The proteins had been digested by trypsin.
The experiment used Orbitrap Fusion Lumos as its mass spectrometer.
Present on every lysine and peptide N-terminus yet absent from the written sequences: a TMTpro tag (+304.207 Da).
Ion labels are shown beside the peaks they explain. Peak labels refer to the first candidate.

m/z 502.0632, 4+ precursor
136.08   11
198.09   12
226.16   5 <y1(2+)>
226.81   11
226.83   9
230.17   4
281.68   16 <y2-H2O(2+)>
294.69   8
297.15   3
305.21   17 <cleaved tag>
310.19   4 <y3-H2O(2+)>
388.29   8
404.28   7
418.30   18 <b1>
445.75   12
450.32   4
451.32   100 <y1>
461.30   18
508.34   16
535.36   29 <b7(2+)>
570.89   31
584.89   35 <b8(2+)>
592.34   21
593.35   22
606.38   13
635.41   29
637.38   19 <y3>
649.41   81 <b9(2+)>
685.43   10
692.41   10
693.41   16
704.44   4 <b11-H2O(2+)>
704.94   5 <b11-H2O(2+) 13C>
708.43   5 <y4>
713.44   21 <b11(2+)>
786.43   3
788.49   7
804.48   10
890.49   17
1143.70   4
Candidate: ILLTRPAVEAGEK (almost certain)
Modifications: only the fixed ones
Formula: C78[13C]14H159N19[15N]4O25
Calculated monoisotopic mass: 2004.2229 Da
Error: +0.4 ppm
Backbone bonds with an ion: 7 of 12
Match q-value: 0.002
Neutral mass: 2004.224 Da